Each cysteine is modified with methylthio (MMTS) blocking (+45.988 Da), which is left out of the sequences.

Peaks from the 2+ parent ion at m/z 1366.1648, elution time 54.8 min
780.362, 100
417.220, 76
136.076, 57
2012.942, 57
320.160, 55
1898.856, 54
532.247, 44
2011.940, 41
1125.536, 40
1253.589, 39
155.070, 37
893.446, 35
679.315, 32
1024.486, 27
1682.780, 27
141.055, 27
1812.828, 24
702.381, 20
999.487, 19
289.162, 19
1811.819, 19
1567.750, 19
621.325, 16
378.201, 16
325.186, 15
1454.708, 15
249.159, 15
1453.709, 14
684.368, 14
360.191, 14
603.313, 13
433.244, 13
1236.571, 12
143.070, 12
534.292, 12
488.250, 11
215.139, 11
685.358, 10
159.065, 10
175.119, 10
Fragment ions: {"imm. Y": 136.076, "y1": 175.119, "int IT": 215.139, "y3": 289.162, "b3": 320.160, "int YIT-H2O": 360.191, "int YIT": 378.201, "y4": 417.220, "b4": 433.244, "y5": 532.247, "b5": 534.292, "b6-H2O": 603.313, "b6": 621.325, "y6": 679.315, "b7-H2O": 702.381, "y7": 780.362, "y8": 893.446, "y9": 1024.486, "y10": 1125.536, "y11-NH3": 1236.571, "y11": 1253.589, "y13": 1453.709, "y13 M+1": 1454.708, "y14": 1567.750, "y15": 1682.780, "y16": 1811.819, "y16 M+1": 1812.828, "y17": 1898.856, "y18": 2011.940, "y18 M+1": 2012.942}
Possible peptides:
* GVYITSVLSEDNSIQTMITFDQGGR (99%)
Modified residues: none
Formula: C117H187N31O42S
Mass error: -0.7 ppm
Bonds covered: 20 of 24
Observed mass: 2730.315 Da

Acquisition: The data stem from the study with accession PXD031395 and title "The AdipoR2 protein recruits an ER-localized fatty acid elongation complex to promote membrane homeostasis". Organisms in this study: Caenorhabditis elegans and Homo sapiens. enzyme=trypsin. Fragmentation was carried out by HCD.